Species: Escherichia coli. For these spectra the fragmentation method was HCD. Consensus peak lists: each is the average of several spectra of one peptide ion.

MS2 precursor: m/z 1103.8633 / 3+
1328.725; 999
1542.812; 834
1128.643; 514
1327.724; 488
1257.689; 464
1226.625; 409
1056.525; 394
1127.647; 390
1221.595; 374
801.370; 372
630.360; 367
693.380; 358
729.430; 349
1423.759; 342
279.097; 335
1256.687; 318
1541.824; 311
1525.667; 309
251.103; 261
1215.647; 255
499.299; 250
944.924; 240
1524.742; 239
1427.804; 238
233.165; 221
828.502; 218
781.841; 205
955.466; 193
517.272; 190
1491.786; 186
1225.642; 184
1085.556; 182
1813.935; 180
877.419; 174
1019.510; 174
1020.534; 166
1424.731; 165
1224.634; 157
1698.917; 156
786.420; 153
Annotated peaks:
y4	499.299
y6 +GH	693.380
y8 +FD	955.466
y9 +T	1056.525
y11 +GI	1226.625
a2	233.165
Peptide: LFPNAN(deam)WYERETWDLFGITFDGHPNLR
Assignment confidence: 30%
Other contenders: LFPN(deam)ANWYERETWDLFGITFDGHPNLR [25%]; something unlisted [45%]
The site of the modification is ambiguous.